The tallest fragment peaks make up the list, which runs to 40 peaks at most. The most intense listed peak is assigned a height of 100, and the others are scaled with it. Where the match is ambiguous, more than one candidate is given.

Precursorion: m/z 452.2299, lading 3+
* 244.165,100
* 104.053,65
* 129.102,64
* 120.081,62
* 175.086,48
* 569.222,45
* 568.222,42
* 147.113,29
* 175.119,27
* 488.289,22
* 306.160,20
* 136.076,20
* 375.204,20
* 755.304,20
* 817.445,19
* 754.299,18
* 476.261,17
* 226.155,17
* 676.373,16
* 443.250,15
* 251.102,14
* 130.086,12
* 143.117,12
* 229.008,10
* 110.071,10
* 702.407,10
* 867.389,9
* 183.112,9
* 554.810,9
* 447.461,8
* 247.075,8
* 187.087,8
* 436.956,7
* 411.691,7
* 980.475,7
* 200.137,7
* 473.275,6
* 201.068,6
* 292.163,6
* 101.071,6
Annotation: y1 +K 147.113, y2 +P 244.165, y3 +M 375.204, y4 +L 488.289, y7 +DTL 817.445, y8++ +K 473.275, y9++ +Y 554.810, b2 +MD 247.075, b6 754.299, b7 +L 867.389, b8 +L 980.475, y1-H2O 129.102, y1-NH3 130.086, y2-H2O 226.155, internal YK 292.163, internal DTLL 443.250, M immonium 104.053, Y immonium 136.076
Likeliest peptide: MDYKDTLLMPK - 99%
Modified residues: none
Error: +0.5 ppm
Bond coverage: 8 of 10
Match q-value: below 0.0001
Protein match: Isoleucine--tRNA ligase (ileS, A0ABM5LW45)
Protein's organism: Bacillus atrophaeus

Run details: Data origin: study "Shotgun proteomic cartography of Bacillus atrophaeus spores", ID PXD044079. Material from Bacillus atrophaeus ATCC 9372 was analysed. Conditions of this sample: strain: ATCC 9372; material: spores; extract: SDS-PAGE single band, trypsin digest. The proteins were cleaved with trypsin. The instrument was Q Exactive HF.